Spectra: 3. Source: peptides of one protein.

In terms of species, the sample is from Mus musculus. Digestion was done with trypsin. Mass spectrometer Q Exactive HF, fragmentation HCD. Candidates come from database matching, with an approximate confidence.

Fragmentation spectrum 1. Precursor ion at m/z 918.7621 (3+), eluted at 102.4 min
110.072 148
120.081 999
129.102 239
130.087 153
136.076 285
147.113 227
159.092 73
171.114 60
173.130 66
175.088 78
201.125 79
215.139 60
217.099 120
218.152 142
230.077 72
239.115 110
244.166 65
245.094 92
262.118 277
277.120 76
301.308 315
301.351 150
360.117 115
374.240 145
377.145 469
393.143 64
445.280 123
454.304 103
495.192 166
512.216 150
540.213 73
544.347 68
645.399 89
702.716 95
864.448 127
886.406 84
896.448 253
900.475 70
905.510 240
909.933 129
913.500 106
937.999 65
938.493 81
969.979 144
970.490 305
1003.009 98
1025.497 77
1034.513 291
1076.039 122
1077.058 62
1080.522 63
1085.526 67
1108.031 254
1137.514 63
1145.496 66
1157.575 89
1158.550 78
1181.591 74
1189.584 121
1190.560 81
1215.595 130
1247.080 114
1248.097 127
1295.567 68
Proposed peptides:
1. FNDYFEFPRELDM[+15.9949]EPYTVAGVAK (confidence 99%)
Peaks accounted for:
147.113  y1
218.152  y2
374.240  y4
445.280  y5
544.347  y6
645.399  y7
905.510  y9
1181.591  y11
896.448  y16 2+
969.979  y17 2+
1034.513  y18 2+
1108.031  y19 2+
1189.584  y20 2+
1247.080  y21 2+
262.118  b2
377.145  b3
540.213  b4
129.102  y1-H2O
130.087  y1-NH3
201.125  y2-NH3
864.448  y16-CH4SO 2+
1025.497  y18-H2O 2+
1076.039  y19-CH4SO 2+
1157.575  y20-CH4SO 2+
245.094  b2-NH3
360.117  b3-NH3
1295.567  b22-H2O 2+
512.216  a4
171.114  internal VA
230.077  internal ND
277.120  internal FE
393.143  internal NDY
120.081  imm F
136.076  imm Y

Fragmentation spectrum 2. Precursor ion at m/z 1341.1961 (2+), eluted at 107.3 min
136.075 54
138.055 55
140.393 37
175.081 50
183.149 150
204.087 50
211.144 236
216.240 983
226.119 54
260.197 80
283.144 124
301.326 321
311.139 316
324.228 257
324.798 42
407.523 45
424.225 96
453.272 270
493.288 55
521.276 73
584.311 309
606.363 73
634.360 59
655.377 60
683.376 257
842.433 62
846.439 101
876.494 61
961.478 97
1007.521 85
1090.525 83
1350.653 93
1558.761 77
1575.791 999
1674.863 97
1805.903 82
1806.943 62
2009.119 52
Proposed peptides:
1. YFLPIIEMVPQFLENLTDEELK (confidence 99%)
Peaks accounted for:
260.197  y2
961.478  y8
1090.525  y9
1575.791  y13
1674.863  y14
1805.903  y15
311.139  b2
424.225  b3
521.276  b4
634.360  b5
876.494  b7
1007.521  b8
1558.761  y13-NH3
283.144  a2
606.363  a5
183.149  internal LP-CO
211.144  internal LP
226.119  internal PQ
324.228  internal LPI
453.272  internal PIIE
584.311  internal PIIEM
683.376  internal PIIEMV
136.075  imm Y

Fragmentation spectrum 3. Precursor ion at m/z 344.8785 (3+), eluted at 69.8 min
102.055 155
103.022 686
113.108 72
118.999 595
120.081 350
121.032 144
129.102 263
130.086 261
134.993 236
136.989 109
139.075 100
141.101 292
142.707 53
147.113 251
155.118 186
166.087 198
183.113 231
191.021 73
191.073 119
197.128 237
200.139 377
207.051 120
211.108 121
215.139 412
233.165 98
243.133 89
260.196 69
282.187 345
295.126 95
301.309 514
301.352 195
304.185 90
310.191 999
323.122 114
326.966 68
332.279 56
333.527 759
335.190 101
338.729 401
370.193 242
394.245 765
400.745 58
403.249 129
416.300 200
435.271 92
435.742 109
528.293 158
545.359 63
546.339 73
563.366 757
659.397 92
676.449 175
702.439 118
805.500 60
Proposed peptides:
1. NLEIFRLK (confidence 99%)
Peaks accounted for:
147.113  y1
260.196  y2
416.300  y3
563.366  y4
282.187  y4 2+
676.449  y5
338.729  y5 2+
805.500  y6
403.249  y6 2+
129.102  y1-H2O
130.086  y1-NH3
545.359  y4-H2O
546.339  y4-NH3
394.245  y6-H2O 2+
211.108  b2-NH3
200.139  a2
102.055  imm E
120.081  imm F

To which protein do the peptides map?
Ubiquitin carboxyl-terminal hydrolase 9X (Usp9x, P70398).